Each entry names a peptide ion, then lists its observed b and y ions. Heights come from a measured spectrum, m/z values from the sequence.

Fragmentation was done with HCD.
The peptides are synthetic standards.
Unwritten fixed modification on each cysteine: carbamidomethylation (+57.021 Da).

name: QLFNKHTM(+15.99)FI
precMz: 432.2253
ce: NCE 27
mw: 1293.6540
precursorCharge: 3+
peaks:
  - [132.102, 999, "y1+"]
  - [242.150, 86, "b2+"]
  - [279.170, 362, "y2+"]
  - [384.711, 69, "b6++"]
  - [435.235, 207, "b7++"]
  - [508.753, 172, "b8++"]
  - [527.263, 534, "y8++"]
  - [582.287, 586, "b9++"]
  - [583.805, 103, "y9++"]
  - [664.312, 172, "y5+"]

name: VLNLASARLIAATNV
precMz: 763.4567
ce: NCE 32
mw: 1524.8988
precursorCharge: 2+
peaks:
  - [118.086, 40, "y1+"]
  - [213.160, 519, "b2+"]
  - [232.129, 669, "y2+"]
  - [327.203, 999, "b3+"]
  - [333.177, 300, "y3+"]
  - [404.214, 70, "y4+"]
  - [413.251, 70, "b8++"]
  - [440.287, 140, "b4+"]
  - [469.793, 100, "b9++"]
  - [475.251, 80, "y5+"]
  - [511.324, 90, "b5+"]
  - [526.335, 50, "b10++"]
  - [561.853, 110, "b11++"]
  - [588.335, 20, "y6+"]
  - [597.372, 30, "b12++"]
  - [598.356, 20, "b6+"]
  - [647.896, 20, "b13++"]
  - [825.494, 130, "b8+"]
  - [857.520, 80, "y8+"]
  - [928.557, 120, "y9+"]
  - [938.578, 240, "b9+"]
  - [1015.589, 480, "y10+"]
  - [1051.662, 629, "b10+"]
  - [1086.627, 599, "y11+"]
  - [1122.699, 430, "b11+"]
  - [1193.736, 539, "b12+"]
  - [1199.711, 160, "y12+"]
  - [1294.784, 290, "b13+"]
  - [1313.754, 230, "y13+"]
  - [1408.827, 30, "b14+"]
  - [1426.838, 20, "y14+"]

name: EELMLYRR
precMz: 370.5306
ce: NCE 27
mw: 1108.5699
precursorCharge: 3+
peaks:
  - [175.119, 100, "y1+"]
  - [247.645, 100, "y3++"]
  - [304.187, 539, "y4++"]
  - [369.708, 999, "y5++"]
  - [426.250, 829, "y6++"]
  - [490.771, 100, "y7++"]
  - [494.283, 30, "y3+"]
  - [607.367, 40, "y4+"]

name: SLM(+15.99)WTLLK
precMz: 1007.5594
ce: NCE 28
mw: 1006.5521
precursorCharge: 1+
peaks:
  - [348.159, 893, "b3+"]
  - [373.281, 711, "y3+"]
  - [474.329, 999, "y4+"]
  - [534.238, 348, "b4+"]
  - [635.286, 802, "b5+"]
  - [660.408, 939, "y5+"]
  - [748.370, 757, "b6+"]
  - [807.443, 318, "y6+"]
  - [861.454, 560, "b7+"]